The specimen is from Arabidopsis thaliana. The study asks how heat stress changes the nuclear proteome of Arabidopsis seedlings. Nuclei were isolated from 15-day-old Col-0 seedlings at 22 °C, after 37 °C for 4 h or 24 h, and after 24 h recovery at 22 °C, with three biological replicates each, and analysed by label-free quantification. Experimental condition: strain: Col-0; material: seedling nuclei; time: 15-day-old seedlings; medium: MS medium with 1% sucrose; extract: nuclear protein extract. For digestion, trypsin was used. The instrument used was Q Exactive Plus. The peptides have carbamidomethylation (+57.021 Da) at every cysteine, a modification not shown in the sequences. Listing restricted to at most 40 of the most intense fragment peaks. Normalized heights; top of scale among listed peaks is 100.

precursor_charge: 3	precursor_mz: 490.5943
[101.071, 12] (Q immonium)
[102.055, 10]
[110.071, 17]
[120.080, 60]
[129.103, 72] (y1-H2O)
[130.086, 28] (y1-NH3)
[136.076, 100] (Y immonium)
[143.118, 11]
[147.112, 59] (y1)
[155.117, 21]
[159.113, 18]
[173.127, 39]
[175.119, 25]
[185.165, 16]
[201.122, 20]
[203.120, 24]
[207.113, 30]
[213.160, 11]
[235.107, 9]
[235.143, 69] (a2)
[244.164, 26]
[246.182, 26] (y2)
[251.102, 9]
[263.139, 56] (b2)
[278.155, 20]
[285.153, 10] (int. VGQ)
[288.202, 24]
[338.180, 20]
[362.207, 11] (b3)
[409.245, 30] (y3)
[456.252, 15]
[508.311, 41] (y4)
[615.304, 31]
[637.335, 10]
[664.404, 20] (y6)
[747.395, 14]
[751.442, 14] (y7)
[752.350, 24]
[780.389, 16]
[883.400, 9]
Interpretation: VYVGQGDSGVVYVK
Est. probability: 99%
Chemical formula: C67H104N16O21
Calculated mass: 1468.7562 Da
Error: +3.3 ppm
Intensity explained: 51%
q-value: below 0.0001
Measured neutral mass: 1468.761 Da
Order not fixed by the main ion series: V1-Y2, G4-D7, G9-V10